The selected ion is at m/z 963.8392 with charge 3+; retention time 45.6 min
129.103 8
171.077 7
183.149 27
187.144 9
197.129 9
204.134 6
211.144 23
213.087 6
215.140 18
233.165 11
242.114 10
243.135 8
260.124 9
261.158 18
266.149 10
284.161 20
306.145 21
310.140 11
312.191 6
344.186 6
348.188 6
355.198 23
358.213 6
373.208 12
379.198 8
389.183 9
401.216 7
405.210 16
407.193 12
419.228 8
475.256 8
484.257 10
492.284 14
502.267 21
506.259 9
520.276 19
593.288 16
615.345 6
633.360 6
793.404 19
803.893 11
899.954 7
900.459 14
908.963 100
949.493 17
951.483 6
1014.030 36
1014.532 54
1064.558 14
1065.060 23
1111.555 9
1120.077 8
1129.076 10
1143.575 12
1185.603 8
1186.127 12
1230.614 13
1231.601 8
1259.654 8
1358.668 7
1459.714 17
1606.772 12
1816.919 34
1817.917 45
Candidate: LTSAFIETPIPLFTQSH(cam)GVSLSTGSGGK
Chance of being right: 0.75
Next best: another sequence or form (confidence 0.25)
Precursor neutral mass: 2888.496 Da
Fragment assignments:
y1-H2O	129.103
internal-PI-CO	183.149
a2	187.144
b2-H2O	197.129
y2	204.134
internal-PI	211.144
b2	215.140
internal-TSA-H2O	242.114
internal-IE	243.135
internal-TSA	260.124
y3	261.158
b3-H2O	284.161
internal-SAF	306.145
internal-TPI	312.191
y4	348.188
b4-H2O	355.198
internal-PLF	358.213
b4	373.208
y5	405.210
internal-TSAF	407.193
internal-SAFI	419.228
y11 2+	475.256
a5	492.284
b5-H2O	502.267
y6	506.259
b5	520.276
y7	593.288
b6-H2O	615.345
b6	633.360
y9	793.404
y16 2+	803.893
y18-H2O 2+	899.954
y18-NH3 2+	900.459
y18 2+	908.963
y11	949.493
y20 2+	1014.030
y20 2+ isotope	1014.532
y21 2+	1064.558
y21 2+ isotope	1065.060
y22-H2O 2+	1120.077
y22 2+	1129.076
y12	1143.575
y13	1230.614
y14	1358.668
y15	1459.714
y16	1606.772
y18	1816.919
y18 isotope	1817.917

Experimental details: Sample source (organism): Homo sapiens. The sample: material: lens fiber cells; extract: urea-insoluble fraction. The digesting enzyme was trypsin. Recorded with HCD fragmentation (instrument: Q Exactive).